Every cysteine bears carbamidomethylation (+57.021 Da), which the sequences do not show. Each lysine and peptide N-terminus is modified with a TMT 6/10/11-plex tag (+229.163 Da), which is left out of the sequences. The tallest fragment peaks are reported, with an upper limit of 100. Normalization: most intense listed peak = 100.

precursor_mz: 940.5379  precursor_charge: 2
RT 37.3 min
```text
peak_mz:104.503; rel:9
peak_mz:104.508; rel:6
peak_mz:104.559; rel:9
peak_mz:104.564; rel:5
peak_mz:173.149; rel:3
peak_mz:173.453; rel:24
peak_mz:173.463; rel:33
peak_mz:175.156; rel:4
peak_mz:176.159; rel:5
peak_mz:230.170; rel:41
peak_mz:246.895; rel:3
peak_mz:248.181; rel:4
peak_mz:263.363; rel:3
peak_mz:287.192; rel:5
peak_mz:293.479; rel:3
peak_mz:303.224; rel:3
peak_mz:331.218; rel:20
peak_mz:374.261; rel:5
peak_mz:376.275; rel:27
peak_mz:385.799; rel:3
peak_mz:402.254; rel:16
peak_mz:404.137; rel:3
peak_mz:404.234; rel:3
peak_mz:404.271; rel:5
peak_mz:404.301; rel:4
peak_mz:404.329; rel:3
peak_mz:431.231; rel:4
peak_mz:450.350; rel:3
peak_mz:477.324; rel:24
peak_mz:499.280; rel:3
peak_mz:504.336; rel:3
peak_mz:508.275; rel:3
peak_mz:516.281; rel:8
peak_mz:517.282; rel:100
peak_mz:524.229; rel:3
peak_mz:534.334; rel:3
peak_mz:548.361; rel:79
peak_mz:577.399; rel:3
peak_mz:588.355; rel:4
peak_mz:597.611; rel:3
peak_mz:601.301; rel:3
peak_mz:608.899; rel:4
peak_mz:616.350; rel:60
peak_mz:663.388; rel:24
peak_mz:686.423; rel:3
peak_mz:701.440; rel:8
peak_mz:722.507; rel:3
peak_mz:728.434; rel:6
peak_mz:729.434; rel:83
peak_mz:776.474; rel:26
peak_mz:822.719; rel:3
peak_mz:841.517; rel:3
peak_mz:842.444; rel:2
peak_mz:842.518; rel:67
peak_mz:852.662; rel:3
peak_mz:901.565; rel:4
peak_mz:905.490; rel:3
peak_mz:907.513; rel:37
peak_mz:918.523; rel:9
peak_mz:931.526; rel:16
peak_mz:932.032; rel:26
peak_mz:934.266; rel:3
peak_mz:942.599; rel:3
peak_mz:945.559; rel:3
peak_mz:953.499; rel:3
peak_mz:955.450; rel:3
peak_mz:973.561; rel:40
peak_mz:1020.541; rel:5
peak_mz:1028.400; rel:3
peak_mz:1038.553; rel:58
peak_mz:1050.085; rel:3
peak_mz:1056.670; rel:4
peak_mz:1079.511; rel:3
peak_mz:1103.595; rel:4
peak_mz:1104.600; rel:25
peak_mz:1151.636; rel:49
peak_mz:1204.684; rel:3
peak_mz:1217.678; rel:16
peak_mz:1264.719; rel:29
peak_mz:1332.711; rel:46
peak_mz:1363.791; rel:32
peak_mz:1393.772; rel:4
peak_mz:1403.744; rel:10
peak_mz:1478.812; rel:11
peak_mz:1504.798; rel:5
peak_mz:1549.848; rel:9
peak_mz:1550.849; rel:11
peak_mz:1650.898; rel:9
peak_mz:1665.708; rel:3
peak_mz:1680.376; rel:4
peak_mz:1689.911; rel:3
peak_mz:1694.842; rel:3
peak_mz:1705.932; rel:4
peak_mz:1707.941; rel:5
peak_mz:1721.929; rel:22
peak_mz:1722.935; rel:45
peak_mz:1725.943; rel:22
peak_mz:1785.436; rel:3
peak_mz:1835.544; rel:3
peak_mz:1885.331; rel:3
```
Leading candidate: TADVIIMMLDATK, 0.99
Mods: only the fixed ones
Chemical formula: C77[13C]8H148N16[15N]2O24S2
Theoretical neutral mass: 1879.0564 Da
Matched intensity: 72%
Cleavages seen: 12 of 12
Measured neutral mass: 1879.061 Da
Identified fragments:
m/z 230.17: intact tag
m/z 303.22: a1
m/z 331.22: b1
m/z 374.26: a2
m/z 376.28: y1
m/z 402.25: b2
m/z 477.32: y2
m/z 517.28: b3
m/z 548.36: y3
m/z 588.36: a4
m/z 616.35: b4
m/z 663.39: y4
m/z 701.44: a5
m/z 729.43: b5
m/z 776.47: y5
m/z 842.52: b6
m/z 907.51: y6
m/z 931.53: prec-18^2
m/z 932.03: prec-18^2 M+1
m/z 945.56: a7
m/z 973.56: b7
m/z 1020.54: y7-18
m/z 1038.55: y7
m/z 1104.60: b8
m/z 1151.64: y8
m/z 1217.68: b9
m/z 1264.72: y9
m/z 1332.71: b10
m/z 1363.79: y10
m/z 1403.74: b11
m/z 1478.81: y11
m/z 1504.80: b12
m/z 1549.85: y12
m/z 1550.85: y12 M+1

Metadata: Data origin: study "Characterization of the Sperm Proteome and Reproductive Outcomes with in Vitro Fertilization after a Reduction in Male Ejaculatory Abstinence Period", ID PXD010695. This sample is of Homo sapiens origin. Conditions of this sample: material: sperm from semen; clinical group: normal. Enzyme used for proteolysis: trypsin. Note that the data were acquired on Orbitrap Fusion with HCD fragmentation.